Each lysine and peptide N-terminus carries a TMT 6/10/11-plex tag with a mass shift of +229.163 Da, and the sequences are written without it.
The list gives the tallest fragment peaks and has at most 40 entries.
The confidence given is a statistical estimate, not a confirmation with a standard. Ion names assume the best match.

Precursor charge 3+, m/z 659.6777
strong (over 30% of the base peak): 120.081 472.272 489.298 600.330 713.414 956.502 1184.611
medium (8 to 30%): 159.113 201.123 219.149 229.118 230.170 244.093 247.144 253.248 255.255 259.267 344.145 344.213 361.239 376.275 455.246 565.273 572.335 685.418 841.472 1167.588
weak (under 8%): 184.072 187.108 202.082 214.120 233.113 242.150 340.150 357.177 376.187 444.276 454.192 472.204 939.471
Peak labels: y2 +VD at 233.113 | b1 +N at 344.213 | b2 +Q at 472.272 | b3 +Q at 600.330 | b4 +L at 713.414 | b5 +Q at 841.472 | b6 +D at 956.502 | b8 +LD at 1184.611 | b2-NH3 at 455.246 | b6-NH3 at 939.471 | b8-NH3 at 1167.588 | a2 at 444.276 | a3 at 572.335 | a4 at 685.418 | SV-CO internal at 159.113 | NS-H2O internal at 184.072 | SV internal at 187.108 | DL-CO internal at 201.123 | NS internal at 202.082 | VN internal at 214.120 | FV-CO internal at 219.149 | DL internal at 229.118 | QL internal at 242.150 | QD internal at 244.093 | FV internal at 247.144 | DLD internal at 344.145 | LQD internal at 357.177 | DLF internal at 376.187 | QDLD internal at 472.204 | immonium F at 120.081 | whole tag at 230.170
Ranking:
1) NQQLQDLDLFVNSVD (low)
2) NQQLQDLDIFVNSVD (low)

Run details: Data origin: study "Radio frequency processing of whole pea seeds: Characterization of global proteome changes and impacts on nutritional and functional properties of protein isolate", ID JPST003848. The material is from Lathyrus oleraceus subsp. oleraceus. Recorded for this sample: material: seed protein isolate. The digest was prepared with trypsin. Acquisition instrument: Q Exactive.